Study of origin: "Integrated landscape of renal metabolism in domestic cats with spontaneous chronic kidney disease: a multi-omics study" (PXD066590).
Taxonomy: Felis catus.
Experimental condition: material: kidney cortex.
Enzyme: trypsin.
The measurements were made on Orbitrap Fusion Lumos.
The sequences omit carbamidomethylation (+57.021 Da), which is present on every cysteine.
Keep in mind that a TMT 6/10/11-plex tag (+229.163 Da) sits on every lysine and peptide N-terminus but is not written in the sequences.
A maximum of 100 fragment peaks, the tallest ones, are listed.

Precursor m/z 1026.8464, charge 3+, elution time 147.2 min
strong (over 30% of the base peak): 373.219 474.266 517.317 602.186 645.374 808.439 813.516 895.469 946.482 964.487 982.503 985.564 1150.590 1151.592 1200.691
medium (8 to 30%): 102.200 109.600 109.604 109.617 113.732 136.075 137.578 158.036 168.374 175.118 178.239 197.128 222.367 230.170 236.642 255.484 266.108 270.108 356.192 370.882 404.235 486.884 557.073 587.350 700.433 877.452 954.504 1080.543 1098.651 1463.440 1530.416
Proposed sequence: SSLQYSSPAPDGCGDQTLGDLLLTPTR
Posterior probability: 0.99
Other possibilities: nothing close
Monoisotopic mass: 3077.5178 Da
Error: -0.2 ppm
Cleavages seen: 15 of 26
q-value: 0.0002
Protein match: Trifunctional purine biosynthetic protein adenosine-3 (GART, A0ABI7YY15)
Location: 634-660
Species: Felis catus
Neutral mass: 3077.517 Da
Fragment matches: 175.118 (y1), 373.219 (y3), 474.266 (y4), 587.350 (y5), 700.433 (y6), 813.516 (y7), 985.564 (y9), 1098.651 (y10), 404.235 (b2), 517.317 (b3), 645.374 (b4), 808.439 (b5), 895.469 (b6), 982.503 (b7), 1150.590 (b9), 356.192 (y3-NH3), 877.452 (b6-H2O), 964.487 (b7-H2O), 954.504 (a7), 270.108 (PDG internal), 602.186 (PDGCGD internal), 136.075 (Imm-Y), 230.170 (intact tag), 1151.592 (b9 M+1)